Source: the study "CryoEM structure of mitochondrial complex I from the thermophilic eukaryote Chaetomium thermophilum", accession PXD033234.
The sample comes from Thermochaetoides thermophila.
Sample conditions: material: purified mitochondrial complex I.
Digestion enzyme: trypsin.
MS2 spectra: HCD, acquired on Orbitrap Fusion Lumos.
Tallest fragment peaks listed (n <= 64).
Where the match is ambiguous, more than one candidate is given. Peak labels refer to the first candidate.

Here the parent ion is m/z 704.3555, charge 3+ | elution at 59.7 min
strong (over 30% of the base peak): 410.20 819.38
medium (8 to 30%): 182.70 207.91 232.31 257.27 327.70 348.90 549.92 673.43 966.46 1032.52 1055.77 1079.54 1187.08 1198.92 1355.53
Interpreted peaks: 819.38 = y8; 410.20 = y8^2; 1032.52 = b8; 966.46 = y9; 1079.54 = y10
Top hit: YLDPMWLLLFPEGTNSSK
ID confidence: tentative
Neutral mass: 2110.045 Da